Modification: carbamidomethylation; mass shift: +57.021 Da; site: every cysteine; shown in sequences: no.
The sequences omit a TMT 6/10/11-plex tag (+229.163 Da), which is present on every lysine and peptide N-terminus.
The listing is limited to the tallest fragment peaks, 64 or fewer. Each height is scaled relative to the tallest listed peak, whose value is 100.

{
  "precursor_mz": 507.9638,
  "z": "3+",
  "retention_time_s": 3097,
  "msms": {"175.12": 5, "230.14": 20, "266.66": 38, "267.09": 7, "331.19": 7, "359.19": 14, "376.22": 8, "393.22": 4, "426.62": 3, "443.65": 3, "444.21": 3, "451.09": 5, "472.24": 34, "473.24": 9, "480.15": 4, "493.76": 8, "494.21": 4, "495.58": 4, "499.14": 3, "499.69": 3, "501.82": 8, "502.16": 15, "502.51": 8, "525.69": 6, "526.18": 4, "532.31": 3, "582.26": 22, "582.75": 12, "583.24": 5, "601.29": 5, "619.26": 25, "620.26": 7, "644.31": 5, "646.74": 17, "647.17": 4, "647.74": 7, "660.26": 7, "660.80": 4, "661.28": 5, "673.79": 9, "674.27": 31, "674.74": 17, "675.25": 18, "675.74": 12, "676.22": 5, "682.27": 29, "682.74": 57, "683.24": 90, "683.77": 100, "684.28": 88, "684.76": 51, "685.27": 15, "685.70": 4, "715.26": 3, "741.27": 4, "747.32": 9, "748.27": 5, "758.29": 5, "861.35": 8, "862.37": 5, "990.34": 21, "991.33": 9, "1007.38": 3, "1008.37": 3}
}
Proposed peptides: {"EIFQNEKR": "confident"}
Theoretical neutral mass: 1520.8717 Da; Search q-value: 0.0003; Stretches of unproven order: none
What each peak is:
- y2^2, 266.66
- b2, 472.24
- b7^2, 674.27
- b3, 619.26
- y7^2, 582.26
- b6, 990.34
- p-18^3, 502.16
- b1, 359.19
- b4, 747.32
- b6 isotope, 991.33
- b2 isotope, 473.24
- b5, 861.35
- b3 isotope, 620.26
- y6^2, 525.69
- y1, 175.12
- b5 isotope, 862.37
- b3-18, 601.29
- b4 isotope, 748.27
- y3-17, 644.31
- y2, 532.31
- a2, 444.21

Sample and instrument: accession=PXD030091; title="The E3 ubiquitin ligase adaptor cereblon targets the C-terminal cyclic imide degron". Species in the dataset: Homo sapiens and Bos taurus. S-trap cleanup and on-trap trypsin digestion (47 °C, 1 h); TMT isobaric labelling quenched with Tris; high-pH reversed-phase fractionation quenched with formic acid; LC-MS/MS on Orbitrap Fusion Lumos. The proteins had been digested by trypsin. Spectra were acquired by CID fragmentation; the instrument was Orbitrap Fusion Lumos. Expect fragment mass errors of up to 0.5 m/z.